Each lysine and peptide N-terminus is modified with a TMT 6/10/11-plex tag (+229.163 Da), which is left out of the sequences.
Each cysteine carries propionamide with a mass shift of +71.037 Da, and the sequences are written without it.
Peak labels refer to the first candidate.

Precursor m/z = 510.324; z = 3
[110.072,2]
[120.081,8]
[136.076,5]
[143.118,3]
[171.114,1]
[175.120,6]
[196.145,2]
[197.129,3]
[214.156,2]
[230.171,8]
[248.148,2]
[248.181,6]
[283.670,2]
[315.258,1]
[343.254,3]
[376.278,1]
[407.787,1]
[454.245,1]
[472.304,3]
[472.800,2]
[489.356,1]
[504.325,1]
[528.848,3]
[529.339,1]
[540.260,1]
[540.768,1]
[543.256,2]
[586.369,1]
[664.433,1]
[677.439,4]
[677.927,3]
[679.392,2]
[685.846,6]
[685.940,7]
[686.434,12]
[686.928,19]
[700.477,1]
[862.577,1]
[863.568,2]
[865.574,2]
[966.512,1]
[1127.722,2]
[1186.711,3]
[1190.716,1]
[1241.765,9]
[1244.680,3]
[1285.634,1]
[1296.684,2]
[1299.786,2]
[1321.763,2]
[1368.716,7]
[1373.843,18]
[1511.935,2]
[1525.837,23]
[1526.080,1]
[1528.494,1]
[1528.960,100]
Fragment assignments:
175.12: y(1)+ +R
586.37: y(5)+
1186.71: y(8)+ +NKE
343.25: b(1)+ +I
407.79: b(3)++ +NK
472.30: b(4)++ +E
528.85: b(5)++ +L
1127.72: b(6)+ +A
1241.77: b(7)+ +N
677.93: b(8)++ +I
315.26: a(1)+
504.33: p-H2O+++
1528.96: p+
230.17: tag ion
First choice: INKELANIR (probable)
Modifications: only the fixed ones | Cleavages seen: 7 of 8 | Residues whose order the peaks leave open: N2-K3

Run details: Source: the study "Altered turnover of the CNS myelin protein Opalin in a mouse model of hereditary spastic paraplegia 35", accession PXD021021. The biological material was derived from Mus musculus. The sample: material: brain myelin; mixed conditions: wild type and FA2H knockout at 6, 13 and 17 months. Proteins were subjected to digestion with trypsin. Acquisition was done on LTQ Orbitrap Velos. Charge deconvolution was applied to those fragments whose charge was readable.